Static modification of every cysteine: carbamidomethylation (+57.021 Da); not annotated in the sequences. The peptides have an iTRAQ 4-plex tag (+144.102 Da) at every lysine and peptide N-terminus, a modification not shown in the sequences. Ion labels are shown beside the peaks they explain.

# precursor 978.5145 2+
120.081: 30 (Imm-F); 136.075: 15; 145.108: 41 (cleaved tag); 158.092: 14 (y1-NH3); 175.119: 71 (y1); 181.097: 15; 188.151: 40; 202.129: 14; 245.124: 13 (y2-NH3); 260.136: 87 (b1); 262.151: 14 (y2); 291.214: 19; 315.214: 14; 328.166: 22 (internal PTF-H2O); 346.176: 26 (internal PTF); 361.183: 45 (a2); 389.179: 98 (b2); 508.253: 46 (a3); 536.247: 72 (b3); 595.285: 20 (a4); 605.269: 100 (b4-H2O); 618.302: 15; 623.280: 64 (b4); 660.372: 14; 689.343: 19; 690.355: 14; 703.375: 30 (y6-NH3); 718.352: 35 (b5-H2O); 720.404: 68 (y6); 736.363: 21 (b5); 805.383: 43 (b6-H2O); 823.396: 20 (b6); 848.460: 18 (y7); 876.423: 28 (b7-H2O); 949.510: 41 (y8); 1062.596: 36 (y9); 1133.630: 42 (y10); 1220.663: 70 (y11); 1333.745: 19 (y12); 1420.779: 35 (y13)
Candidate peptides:
1. DEFSLSALTQPTFLSR | 0.99
Elemental formula: C85[13C]3H138N21[15N]O28 | Calculated mass: 1955.0122 Da | Share of listed intensity explained: 88% | Bond coverage: 12 of 15 | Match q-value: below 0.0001 | Organism: Mus musculus

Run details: Source species: Mus musculus. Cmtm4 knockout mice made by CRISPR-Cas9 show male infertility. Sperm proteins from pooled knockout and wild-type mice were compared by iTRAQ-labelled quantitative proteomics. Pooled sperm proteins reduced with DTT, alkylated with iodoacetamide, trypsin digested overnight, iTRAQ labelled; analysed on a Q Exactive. Sample conditions: material: sperm; itraq mix: Cmtm4 knockout and wild type. Proteins were digested with trypsin. Instrument: Q Exactive.